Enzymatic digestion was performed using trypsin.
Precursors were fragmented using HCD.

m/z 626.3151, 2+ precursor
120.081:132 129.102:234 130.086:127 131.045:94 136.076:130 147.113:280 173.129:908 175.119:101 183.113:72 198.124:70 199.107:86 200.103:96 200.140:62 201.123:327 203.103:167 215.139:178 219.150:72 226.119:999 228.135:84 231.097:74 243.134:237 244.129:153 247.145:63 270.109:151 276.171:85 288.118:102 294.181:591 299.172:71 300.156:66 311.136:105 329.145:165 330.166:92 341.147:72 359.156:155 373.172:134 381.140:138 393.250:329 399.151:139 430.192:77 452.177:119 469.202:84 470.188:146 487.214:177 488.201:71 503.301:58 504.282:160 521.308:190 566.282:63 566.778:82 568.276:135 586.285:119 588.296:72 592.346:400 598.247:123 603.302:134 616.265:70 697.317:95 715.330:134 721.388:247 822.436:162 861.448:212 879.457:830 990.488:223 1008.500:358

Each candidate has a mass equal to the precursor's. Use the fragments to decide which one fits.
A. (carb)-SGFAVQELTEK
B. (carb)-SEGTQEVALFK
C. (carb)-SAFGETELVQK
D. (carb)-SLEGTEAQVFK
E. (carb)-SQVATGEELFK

Choice D ((carb)-SLEGTEAQVFK). Matches among the b and y ions: 2 for A, 3 for B, 2 for C, 13 for D and 3 for E.

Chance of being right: 99%
Labelled peaks:
- F immonium, 120.08
- y(1)-H2O, 129.10
- y(1)-NH3, 130.09
- b(1), 131.05
- y(1), 147.11
- internal AQ, 200.10
- internal QV-CO, 200.14
- internal TE-CO, 203.10
- internal LE-CO, 215.14
- internal VF-CO, 219.15
- b(2)-H2O, 226.12
- internal QV, 228.14
- internal TE, 231.10
- internal LE, 243.13
- b(2), 244.13
- internal VF, 247.15
- internal EGT-H2O, 270.11
- y(2)-H2O, 276.17
- internal EGT, 288.12
- y(2), 294.18
- internal AQV, 299.17
- internal LEG, 300.16
- internal EAQ-H2O, 311.14
- internal EAQ, 329.15
- internal GTEA, 359.16
- b(3), 373.17
- y(3), 393.25
- b(4), 430.19
- y(4)-H2O, 503.30
- y(4)-NH3, 504.28
- y(4), 521.31
- y(5), 592.35
- y(6), 721.39
- y(7), 822.44
- y(8)-H2O, 861.45
- y(8), 879.46
- y(9)-H2O, 990.49
- y(9), 1008.50